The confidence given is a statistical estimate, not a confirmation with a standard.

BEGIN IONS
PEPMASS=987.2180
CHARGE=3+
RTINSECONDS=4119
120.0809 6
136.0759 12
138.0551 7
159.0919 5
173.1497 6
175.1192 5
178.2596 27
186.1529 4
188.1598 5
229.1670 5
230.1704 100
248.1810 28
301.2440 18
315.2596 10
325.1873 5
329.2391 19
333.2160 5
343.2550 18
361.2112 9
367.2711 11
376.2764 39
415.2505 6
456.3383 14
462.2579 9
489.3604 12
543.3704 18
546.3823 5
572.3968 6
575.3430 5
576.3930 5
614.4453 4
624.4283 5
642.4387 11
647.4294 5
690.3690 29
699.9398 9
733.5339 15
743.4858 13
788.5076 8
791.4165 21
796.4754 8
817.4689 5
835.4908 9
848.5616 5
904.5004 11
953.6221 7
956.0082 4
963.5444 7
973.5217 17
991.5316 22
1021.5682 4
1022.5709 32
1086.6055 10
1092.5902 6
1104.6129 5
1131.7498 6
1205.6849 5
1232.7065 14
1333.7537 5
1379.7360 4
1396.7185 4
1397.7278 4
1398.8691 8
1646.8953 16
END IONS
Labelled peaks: 230.1704 [cleaved tag], 376.2764 [y1+], 690.3690 [b4+], 991.5316 [b7+], 791.4165 [b5+], 973.5217 [b7-H2O+], 733.5339 [y2+], 136.0759 [Imm-Y], 904.5004 [b6+], 367.2711 [y2++], 1086.6055 [b8-H2O+], 462.2579 [b2+], 361.2112 [b1+], 1398.8691 [y9-CH4SO+], 963.5444 [a7+], 1131.7498 [y6+], 333.2160 [a1+], 575.3430 [b3+], 1104.6129 [b8+], 848.5616 [y3+], 1397.7278 [b10+ isotope], 1396.7185 [b10+]
Best hit: [+229.1629]-MTLDTLSIYETPSM[+15.9949]GLLDK[+229.1629]K[+229.1629]
How sure: very strong
Modified residues: a TMT 6/10/11-plex tag on the N-terminus, oxidation on M14, a TMT 6/10/11-plex tag on K19 and a TMT 6/10/11-plex tag on K20
Molecular formula: C123[13C]12H226N25[15N]3O40S2
Theoretical neutral mass: 2958.6266 Da
Mass error: +1.9 ppm
Matched intensity: 46%
Taxon: Cricetulus griseus

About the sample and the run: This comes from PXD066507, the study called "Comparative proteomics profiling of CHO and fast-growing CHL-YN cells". The sample was prepared from Cricetulus griseus. The sample: tmt channels: CHO-K1-IgG cells, CHL-YN-IgG cells, lung tissue (triplicates); fraction: 24. The proteins underwent trypsin digestion. Peptides were fragmented with HCD and the spectra were recorded on Orbitrap Fusion Lumos.